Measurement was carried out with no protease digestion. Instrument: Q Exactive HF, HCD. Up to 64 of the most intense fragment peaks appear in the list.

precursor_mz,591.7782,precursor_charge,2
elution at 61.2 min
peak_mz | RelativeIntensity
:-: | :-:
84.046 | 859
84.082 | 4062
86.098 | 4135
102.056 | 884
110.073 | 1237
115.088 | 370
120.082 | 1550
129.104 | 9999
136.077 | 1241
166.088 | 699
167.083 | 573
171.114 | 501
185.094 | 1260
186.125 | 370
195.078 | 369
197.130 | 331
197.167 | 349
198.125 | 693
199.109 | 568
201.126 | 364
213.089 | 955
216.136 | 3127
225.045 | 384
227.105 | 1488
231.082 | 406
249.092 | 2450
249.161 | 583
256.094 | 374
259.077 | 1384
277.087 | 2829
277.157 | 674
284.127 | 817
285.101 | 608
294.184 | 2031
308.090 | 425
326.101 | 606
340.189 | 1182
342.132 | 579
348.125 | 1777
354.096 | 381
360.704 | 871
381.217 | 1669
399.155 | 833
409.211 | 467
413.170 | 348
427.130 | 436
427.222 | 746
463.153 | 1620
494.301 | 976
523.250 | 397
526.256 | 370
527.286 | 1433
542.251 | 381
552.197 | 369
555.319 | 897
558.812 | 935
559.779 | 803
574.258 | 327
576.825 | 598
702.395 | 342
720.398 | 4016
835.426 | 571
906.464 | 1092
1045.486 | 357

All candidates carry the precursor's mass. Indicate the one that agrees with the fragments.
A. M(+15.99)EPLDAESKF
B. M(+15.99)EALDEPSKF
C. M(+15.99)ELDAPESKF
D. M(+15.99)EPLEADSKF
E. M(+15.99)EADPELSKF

E fits best. Matched b and y fragment ions: 5 for A, 7 for B, 5 for C, 5 for D and 11 for E.

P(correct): 0.99
Fragment matches:
y1	166.09
y2	294.18
y3	381.22
y4	494.30
y6	720.40
y6(2+)	360.70
y7	835.43
y8	906.46
b2	277.09
b3	348.13
b4	463.15
y2-17	277.16
y7-18(2+)	409.21
b2-64	213.09
b2-18	259.08
b3-64	284.13
b4-64	399.16
a2	249.09
p-64(2+)	559.78
int. PEL	340.19
int. DPE	342.13
int. EADP	413.17
int. PELS	427.22
int. PELSK	555.32
immonium E-18	84.05
immonium K-17	84.08
immonium L/I	86.10
immonium E	102.06
immonium F	120.08